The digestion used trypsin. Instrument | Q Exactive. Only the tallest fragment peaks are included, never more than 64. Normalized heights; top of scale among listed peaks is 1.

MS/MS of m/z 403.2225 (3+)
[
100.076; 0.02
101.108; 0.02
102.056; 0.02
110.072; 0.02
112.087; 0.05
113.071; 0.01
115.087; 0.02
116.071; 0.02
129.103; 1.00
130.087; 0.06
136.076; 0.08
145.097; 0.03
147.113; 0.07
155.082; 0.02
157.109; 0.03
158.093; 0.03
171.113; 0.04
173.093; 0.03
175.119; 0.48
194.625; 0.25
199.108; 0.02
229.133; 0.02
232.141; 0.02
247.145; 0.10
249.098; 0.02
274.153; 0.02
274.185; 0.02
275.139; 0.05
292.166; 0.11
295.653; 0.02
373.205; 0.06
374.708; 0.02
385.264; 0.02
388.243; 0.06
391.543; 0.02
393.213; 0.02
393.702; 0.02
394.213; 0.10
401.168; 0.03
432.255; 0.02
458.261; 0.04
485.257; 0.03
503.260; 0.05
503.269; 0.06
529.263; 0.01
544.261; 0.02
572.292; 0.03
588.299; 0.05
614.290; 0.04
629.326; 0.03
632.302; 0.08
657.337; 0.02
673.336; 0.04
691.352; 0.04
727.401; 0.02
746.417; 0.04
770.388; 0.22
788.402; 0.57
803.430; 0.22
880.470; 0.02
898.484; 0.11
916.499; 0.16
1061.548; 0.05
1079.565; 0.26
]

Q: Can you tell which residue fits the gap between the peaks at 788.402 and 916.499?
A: The interval measures 128.097 and matches lysine (K), residue mass 128.095.

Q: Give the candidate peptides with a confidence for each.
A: KYKPTSN[Deamidated]GRR
Estimated confidence: near certain, 99%

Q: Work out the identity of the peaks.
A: 175.119 -> y_1, 388.243 -> y_3, 194.625 -> y_3^2+, 503.269 -> y_4, 295.653 -> y_5^2+, 691.352 -> y_6, 788.402 -> y_7, 916.499 -> y_8, 1079.565 -> y_9, 292.166 -> b_2, 157.109 -> y_1-18, 158.093 -> y_1-17, 485.257 -> y_4-18, 572.292 -> y_5-18, 673.336 -> y_6-18, 770.388 -> y_7-18, 898.484 -> y_8-18, 1061.548 -> y_9-18, 274.153 -> b_2-18, 275.139 -> b_2-17, 101.108 -> a_1, 171.113 -> internal PT-28, 199.108 -> internal PT, 401.168 -> internal PTSN[Deamidated], 614.290 -> internal PTSN[Deamidated]GR, 112.087 -> immonium R-17, 136.076 -> immonium Y

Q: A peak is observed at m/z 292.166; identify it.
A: The m/z 292.166 peak is b_2, meaning the first 2 residues (KY), charge 1+.

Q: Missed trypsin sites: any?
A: After K1 and R9; 2 in total.

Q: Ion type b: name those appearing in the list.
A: b2.

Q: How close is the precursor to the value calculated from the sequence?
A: Against the calculated m/z of 403.2229, the error is -1.0 ppm.